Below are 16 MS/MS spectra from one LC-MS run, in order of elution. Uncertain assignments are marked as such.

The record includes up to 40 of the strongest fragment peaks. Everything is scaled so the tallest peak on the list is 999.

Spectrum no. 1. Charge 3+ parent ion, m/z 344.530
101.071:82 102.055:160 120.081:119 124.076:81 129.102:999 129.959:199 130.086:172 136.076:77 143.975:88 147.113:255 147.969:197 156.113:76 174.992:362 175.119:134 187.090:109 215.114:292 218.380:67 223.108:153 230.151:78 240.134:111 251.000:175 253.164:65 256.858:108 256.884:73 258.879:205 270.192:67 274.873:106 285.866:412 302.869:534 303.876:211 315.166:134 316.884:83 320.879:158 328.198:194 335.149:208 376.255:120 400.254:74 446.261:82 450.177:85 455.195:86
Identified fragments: 147.113 y1; 446.261 y4; 129.102 y1-H2O; 130.086 y1-NH3; 315.166 y3-H2O; 101.071 immonium Q; 102.055 immonium E
First choice: IKQSELS(fo)AK (confidence 0.35)

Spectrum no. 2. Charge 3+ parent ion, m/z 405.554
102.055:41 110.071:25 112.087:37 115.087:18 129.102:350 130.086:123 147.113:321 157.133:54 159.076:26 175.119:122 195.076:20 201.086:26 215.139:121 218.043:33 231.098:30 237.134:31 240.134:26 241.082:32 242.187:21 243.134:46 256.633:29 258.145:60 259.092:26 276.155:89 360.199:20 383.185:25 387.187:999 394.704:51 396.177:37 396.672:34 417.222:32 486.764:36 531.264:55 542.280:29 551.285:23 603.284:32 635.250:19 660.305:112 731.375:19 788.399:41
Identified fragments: no ion series assigned
First choice: unidentified

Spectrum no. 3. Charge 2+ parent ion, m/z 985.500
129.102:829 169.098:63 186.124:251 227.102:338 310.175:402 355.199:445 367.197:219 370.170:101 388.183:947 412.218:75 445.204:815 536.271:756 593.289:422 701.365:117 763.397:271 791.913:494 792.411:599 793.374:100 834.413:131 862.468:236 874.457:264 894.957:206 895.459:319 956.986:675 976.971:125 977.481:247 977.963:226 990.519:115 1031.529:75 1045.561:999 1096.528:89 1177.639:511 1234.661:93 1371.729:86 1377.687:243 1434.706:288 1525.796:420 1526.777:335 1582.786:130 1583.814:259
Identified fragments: 310.175 y2; 536.271 y4; 874.457 y8; 1177.639 y10; 1371.729 y11; 1582.786 y13; 791.913 y13++; 388.183 b4; 793.374 b7; 1096.528 b9; 1434.706 b13; 894.957 b16++; 370.170 b4-H2O; 976.971 p-NH3++; 355.199 internal PEK; 792.411 y13++ isotope; 895.459 b16++ isotope; 977.481 p-NH3++ isotope
First choice: SGKDPNH(cam)FRPAGLPEKY (confidence 0.25); alternatively SGK(cam)DPNHFRPAGLPEKY (confidence 0.05)
These differ only in where the modification sits.

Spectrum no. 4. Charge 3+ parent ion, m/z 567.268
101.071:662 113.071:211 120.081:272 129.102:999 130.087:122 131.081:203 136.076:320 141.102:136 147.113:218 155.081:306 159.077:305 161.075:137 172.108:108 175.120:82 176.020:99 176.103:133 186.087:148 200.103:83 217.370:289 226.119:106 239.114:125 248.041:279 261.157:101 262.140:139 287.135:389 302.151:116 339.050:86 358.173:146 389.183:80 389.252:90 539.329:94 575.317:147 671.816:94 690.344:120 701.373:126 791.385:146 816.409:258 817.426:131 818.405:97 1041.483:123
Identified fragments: 147.113 y1; 261.157 y2; 131.081 y2++; 389.252 y3; 575.317 y5; 690.344 y6; 791.385 y7; 1041.483 y9; 671.816 y12++; 159.077 b2; 287.135 b3; 358.173 b4; 129.102 y1-H2O; 130.087 y1-NH3; 226.119 internal APG; 302.151 internal PGF; 389.183 internal PGFS; 101.071 immonium Q; 120.081 immonium F; 136.076 immonium Y
First choice: TGQAPGFSYTDAN(deam)KNK (confidence 0.90); alternatively TGQAPGFSYTDANKN(deam)K (confidence 0.05)
These differ only in where the modification sits.
Mods: deamidation on N13

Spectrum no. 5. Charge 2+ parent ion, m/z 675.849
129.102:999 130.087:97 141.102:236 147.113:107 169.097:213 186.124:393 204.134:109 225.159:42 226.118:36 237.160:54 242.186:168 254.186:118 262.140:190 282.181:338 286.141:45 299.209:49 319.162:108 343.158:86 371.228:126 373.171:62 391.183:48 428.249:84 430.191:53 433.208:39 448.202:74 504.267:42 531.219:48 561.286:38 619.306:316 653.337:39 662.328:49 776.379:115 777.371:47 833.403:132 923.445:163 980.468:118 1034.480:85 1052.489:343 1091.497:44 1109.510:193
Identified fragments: no ion series assigned
First choice: unknown

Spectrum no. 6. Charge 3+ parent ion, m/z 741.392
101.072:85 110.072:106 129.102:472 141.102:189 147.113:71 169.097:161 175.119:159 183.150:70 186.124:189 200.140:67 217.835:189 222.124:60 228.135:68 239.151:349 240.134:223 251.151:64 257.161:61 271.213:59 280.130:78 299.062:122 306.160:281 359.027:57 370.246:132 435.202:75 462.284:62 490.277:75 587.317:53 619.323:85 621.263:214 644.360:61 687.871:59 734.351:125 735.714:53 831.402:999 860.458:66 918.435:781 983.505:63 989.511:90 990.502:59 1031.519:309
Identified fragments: 175.119 y1; 306.160 y2; 435.202 y3; 621.263 y5; 734.351 y6; 831.402 y7; 918.435 y8; 1031.519 y9; 983.505 y16++; 257.161 b2; 370.246 b3; 239.151 b2-H2O; 240.134 b2-NH3; 490.277 b4-NH3; 619.323 b5-NH3; 860.458 b7-NH3; 989.511 b8-NH3; 587.317 b9-H2O++; 644.360 b10-NH3++; 687.871 b11-NH3++; 101.072 a1; 735.714 p-NH3+++; 251.151 internal LH; 110.072 immonium H
First choice: QKLHELQEK(cam)LSPLGEEMR (confidence 0.60); alternatively QKLHELQE(cam)KLSPLGEEMR (confidence 0.10)
These differ only in where the modification sits.

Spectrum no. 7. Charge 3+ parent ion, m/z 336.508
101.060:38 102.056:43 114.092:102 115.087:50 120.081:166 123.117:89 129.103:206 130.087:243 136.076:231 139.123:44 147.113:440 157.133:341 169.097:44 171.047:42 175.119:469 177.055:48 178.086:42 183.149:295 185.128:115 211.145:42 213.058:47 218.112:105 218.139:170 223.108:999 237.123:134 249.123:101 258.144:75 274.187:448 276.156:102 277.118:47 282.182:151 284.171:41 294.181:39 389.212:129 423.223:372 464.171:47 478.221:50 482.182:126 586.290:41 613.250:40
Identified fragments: 175.119 y1; 274.187 y2; 389.212 y3; 613.250 y5; 185.128 b2; 282.182 b3; 157.133 a2
First choice: LAPLAEDVR with an aluminium ion in place of three protons (+23.958 Da); the site is not settled (confidence 0.90)

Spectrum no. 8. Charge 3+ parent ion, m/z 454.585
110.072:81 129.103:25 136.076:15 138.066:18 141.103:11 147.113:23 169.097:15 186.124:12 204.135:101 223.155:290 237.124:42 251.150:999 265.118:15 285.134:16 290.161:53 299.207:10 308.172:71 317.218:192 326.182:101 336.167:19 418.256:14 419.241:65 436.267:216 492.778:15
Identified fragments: 492.778 y8++; 265.118 b2; 237.124 a2; 136.076 immonium Y
First choice: TYLPAVDEK(cam)LR (confidence 0.15); alternatively TYLPAVDE(cam)KLR (confidence 0.10); alternatively KGLWRSLNEMK (confidence 0.10); alternatively TYLPAVD(cam)EKLR (confidence 0.10)

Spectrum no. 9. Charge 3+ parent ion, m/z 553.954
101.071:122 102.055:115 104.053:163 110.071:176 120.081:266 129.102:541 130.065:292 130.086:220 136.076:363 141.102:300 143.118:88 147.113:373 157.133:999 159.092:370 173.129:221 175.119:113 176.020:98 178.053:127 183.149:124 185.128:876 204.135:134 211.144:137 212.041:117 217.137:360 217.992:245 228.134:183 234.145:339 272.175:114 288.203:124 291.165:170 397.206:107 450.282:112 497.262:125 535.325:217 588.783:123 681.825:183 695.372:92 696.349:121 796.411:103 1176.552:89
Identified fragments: 147.113 y1; 234.145 y2; 397.206 y3; 695.372 y6; 796.411 y7; 588.783 y10++; 681.825 y11++; 185.128 b2; 129.102 y1-H2O; 130.086 y1-NH3; 157.133 a2; 101.071 immonium Q; 102.055 immonium E; 110.071 immonium H; 136.076 immonium Y; 159.092 immonium W
First choice: LALWGEH(cam)TGQLYSK (confidence 0.50); alternatively LALWGE(cam)HTGQLYSK (confidence 0.20)
These differ only in where the modification sits.

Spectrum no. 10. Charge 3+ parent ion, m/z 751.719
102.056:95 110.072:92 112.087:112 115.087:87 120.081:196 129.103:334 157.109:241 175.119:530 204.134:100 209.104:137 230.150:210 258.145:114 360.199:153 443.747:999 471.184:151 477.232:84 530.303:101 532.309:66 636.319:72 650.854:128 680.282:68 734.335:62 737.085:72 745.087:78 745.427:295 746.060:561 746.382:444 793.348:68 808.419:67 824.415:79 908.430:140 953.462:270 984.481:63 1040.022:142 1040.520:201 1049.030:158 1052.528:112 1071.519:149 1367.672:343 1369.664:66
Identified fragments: 175.119 y1; 530.303 y4; 443.747 y7++; 650.854 y11++; 1049.030 y20++; 824.415 b9; 953.462 b10; 477.232 b10++; 1052.528 b11; 1367.672 b14; 1040.022 b20++; 157.109 y1-H2O; 984.481 y8-NH3; 1071.519 y9-NH3; 1040.520 y20-NH3++; 102.056 immonium E; 112.087 immonium R-NH3
First choice: RGPGGAWAAEVISN(deam)ARENIQR (confidence 0.90)
Mods: deamidation on N14

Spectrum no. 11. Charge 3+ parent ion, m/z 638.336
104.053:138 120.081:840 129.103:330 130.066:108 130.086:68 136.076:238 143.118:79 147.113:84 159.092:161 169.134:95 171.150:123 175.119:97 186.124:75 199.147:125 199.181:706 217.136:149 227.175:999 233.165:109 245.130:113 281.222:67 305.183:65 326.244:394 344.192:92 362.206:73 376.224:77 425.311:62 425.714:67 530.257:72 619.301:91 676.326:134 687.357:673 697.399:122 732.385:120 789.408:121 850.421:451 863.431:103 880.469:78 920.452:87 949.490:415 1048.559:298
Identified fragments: 147.113 y1; 362.206 y3; 676.326 y5; 789.408 y6; 920.452 y7; 880.469 b7; 129.103 y1-H2O; 130.086 y1-NH3; 344.192 y3-H2O; 104.053 immonium M; 120.081 immonium F
First choice: FNKPFVFLMIE(cam)QNTK (confidence 0.25)

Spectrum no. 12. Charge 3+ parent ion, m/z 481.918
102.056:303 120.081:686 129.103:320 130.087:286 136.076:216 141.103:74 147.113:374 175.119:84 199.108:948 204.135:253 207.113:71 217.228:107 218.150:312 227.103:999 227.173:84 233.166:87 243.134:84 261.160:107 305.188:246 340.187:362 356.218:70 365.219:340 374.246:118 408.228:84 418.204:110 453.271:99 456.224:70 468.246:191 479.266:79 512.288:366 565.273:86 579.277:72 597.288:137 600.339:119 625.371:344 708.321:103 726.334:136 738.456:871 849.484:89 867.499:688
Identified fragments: no ion series assigned
First choice: unidentified

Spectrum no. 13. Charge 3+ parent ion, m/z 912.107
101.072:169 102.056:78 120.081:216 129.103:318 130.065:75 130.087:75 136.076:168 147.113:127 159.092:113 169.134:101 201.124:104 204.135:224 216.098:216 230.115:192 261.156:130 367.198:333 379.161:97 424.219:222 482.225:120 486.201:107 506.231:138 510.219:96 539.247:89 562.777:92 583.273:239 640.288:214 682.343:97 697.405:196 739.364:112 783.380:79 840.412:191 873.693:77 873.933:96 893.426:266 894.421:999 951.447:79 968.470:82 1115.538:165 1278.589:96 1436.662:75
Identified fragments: 147.113 y1; 204.135 y2; 367.198 y3; 539.247 y4; 739.364 y6; 840.412 y7; 968.470 y8; 1115.538 y9; 129.103 y1-H2O; 130.087 y1-NH3; 951.447 y8-NH3; 506.231 b9-H2O++; 562.777 b10-H2O++; 101.072 a1; 379.161 internal SQY; 486.201 internal EPC(cam)V; 102.056 immonium E; 120.081 immonium F; 136.076 immonium Y
First choice: QAKEPC(cam)VESLVSQYFQTVTD(cam)YGK (confidence 0.35)

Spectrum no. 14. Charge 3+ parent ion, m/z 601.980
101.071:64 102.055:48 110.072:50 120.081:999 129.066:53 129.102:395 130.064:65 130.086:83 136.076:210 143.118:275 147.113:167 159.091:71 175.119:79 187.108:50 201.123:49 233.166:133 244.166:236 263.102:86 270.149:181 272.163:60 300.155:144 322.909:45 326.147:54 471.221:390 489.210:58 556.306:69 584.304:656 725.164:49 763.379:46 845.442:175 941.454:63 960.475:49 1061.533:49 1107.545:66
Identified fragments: 147.113 y1; 244.166 y2; 845.442 y7; 960.475 y8; 1107.545 y9; 300.155 b2; 471.221 b4; 584.304 b5; 129.102 y1-H2O; 130.086 y1-NH3; 143.118 a1; 272.163 a2; 556.306 a5; 263.102 internal FD; 326.147 internal PNN; 489.210 internal PNNY; 102.055 immonium E; 120.081 immonium F; 136.076 immonium Y
First choice: (cam)-IEGNLIFDPNNYLPK (confidence 0.70)

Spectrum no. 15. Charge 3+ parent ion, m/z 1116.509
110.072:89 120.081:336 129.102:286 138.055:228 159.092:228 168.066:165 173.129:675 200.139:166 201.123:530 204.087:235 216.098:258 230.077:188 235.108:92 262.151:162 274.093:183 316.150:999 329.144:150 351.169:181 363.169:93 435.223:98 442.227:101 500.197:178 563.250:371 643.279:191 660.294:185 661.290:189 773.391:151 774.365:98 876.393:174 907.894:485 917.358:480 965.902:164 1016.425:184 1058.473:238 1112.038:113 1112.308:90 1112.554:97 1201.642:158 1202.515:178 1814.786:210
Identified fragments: 351.169 y3; 563.250 y5; 917.358 y8; 1016.425 y9; 1202.515 y10; 1814.786 y16; 907.894 y16++; 1058.473 y19++; 201.123 b2; 316.150 b3; 129.102 y1-H2O; 500.197 y9-NH3++; 660.294 b6-H2O; 661.290 b6-NH3; 773.391 b7-H2O; 774.365 b7-NH3; 173.129 a2; 216.098 internal NT; 230.077 internal DN; 329.144 internal VDN; 363.169 internal FNT; 442.227 internal LVDN; 110.072 immonium H; 120.081 immonium F; 159.092 immonium W
First choice: SLDFNTLVDNISVDPETGDLWVGC(cam)HPN(deam)GM(ox)K (confidence 0.90)
Mods: carbamidomethylation on C24, deamidation on N27 and oxidation on M29

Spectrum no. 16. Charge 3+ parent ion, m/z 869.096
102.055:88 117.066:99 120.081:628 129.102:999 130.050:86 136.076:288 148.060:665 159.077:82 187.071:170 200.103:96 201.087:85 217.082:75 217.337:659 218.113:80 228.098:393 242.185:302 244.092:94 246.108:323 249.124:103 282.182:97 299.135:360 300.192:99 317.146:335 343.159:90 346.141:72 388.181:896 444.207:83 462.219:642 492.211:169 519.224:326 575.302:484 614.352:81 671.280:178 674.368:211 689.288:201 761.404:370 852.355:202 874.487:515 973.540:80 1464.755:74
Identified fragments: 148.060 y1; 462.219 y4; 575.302 y5; 674.368 y6; 761.404 y7; 874.487 y8; 1464.755 y13; 246.108 b2; 317.146 b3; 388.181 b4; 519.224 b5; 130.050 y1-H2O; 444.207 y4-H2O; 228.098 b2-H2O; 299.135 b3-H2O; 689.288 b7-H2O; 852.355 b8-H2O; 117.066 a1; 218.113 a2; 159.077 internal TG; 187.071 internal GE; 217.082 internal TD; 242.185 internal LK; 244.092 internal DQ; 249.124 internal FT; 282.182 internal VLS-H2O; 300.192 internal VLS; 343.159 internal DQV; 492.211 internal FTDQ; 102.055 immonium E; 120.081 immonium F; 136.076 immonium Y
First choice: (cam)-STAAMSTYTGIFTDQVLSVLKGEE (confidence 0.75)

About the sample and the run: Species: Homo sapiens. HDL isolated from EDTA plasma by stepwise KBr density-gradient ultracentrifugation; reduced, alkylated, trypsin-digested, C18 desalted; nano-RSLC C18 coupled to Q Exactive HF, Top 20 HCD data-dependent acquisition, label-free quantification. Recorded for this sample: material: HDL from plasma; clinical group: hemodialysis, non-diabetic. Digestion was done with trypsin.